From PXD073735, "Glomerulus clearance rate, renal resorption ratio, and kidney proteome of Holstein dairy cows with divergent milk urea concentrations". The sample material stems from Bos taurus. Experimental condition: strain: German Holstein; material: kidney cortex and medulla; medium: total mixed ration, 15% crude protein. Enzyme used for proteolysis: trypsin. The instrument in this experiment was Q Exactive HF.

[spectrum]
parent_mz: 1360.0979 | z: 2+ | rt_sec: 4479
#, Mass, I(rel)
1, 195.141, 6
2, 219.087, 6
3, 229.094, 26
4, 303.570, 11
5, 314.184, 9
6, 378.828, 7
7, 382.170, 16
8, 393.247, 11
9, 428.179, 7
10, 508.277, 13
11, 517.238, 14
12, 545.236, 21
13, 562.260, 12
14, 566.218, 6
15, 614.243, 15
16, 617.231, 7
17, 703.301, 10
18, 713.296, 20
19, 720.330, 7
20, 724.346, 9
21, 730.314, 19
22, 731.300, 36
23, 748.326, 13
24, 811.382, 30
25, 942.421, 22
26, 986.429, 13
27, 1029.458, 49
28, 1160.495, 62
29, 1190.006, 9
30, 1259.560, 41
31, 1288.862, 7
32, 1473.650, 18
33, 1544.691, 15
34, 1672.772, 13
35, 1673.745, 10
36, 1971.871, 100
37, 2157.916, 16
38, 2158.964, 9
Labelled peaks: 393.247 is y(3), 508.277 is y(4), 724.346 is y(6), 811.382 is y(7), 942.421 is y(8), 1029.458 is y(9), 1160.495 is y(10), 1259.560 is y(11), 1473.650 is y(13), 1544.691 is y(14), 1672.772 is y(15), 1971.871 is y(18), 986.429 is y(18)++, 2157.916 is y(20), 229.094 is b(3), 562.260 is b(6), 748.326 is b(8), 382.170 is b(5)-NH3, 545.236 is b(6)-NH3, 730.314 is b(8)-H2O, 731.300 is b(8)-NH3, 720.330 is a(8), 428.179 is internal PSDQ, 614.243 is internal PSDQAD
Suggested sequence: GGNIGYGEPSDQADVVMSMSTDDFVK (0.99)
PTMs: none | Chemical formula: C114H175N29O44S2 | Share of listed intensity explained: 82% | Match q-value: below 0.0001 | Protein's organism: Bos taurus | Stretches of unproven order: G1-N3, I4-Y6, G7-E8, P9-D11, D14-V15, T21-D22, F24-K26